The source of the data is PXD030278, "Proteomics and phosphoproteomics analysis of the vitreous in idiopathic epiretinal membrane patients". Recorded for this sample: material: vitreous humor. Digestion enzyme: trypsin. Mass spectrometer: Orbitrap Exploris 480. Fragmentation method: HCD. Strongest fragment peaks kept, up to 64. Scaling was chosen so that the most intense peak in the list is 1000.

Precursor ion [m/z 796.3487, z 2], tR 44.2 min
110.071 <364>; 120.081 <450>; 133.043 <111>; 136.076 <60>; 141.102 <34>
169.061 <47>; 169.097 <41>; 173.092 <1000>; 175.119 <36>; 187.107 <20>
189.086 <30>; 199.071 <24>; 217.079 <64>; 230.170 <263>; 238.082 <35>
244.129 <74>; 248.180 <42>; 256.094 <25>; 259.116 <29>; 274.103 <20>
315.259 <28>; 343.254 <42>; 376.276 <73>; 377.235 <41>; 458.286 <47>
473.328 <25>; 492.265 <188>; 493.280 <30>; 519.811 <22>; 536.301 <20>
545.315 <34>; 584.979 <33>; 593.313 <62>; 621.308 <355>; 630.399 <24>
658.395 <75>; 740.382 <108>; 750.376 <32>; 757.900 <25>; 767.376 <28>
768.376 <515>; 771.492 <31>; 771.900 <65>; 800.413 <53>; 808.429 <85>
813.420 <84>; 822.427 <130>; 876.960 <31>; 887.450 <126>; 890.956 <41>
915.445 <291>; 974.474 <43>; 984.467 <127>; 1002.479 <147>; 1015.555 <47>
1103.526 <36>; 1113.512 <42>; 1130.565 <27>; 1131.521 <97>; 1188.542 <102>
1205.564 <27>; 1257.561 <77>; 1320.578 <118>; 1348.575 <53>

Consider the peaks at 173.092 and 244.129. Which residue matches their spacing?
For a gap of 71.037, the match is alanine (A), with residue mass 71.037.

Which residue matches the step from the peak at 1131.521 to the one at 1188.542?
The distance between the peaks is 57.021, which fits the residue mass of glycine (G), 57.021.

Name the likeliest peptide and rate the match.
[TMT6plex]-FDEFFSEGC[Carbamidomethyl]APG (near certain, 99%)

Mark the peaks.
120.08 = Imm-F, 133.04 = Imm-C(cam), 141.10 = int(AP-CO), 169.10 = int(AP), 173.09 = y2, 230.17 = tag ion, 244.13 = y3, 256.09 = int(SEG-H2O), 274.10 = int(SEG), 377.24 = b1, 492.27 = b2, 593.31 = a3, 621.31 = b3, 740.38 = a4, 768.38 = b4, 887.45 = a5, 915.45 = b5, 984.47 = b6-H2O, 1002.48 = b6, 1103.53 = a7, 1113.51 = b7-H2O, 1131.52 = b7, 1188.54 = b8, 1320.58 = a9, 1348.58 = b9

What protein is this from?
Serotransferrin (TF, P02787), residues 495 to 506.

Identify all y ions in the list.
y2 and y3.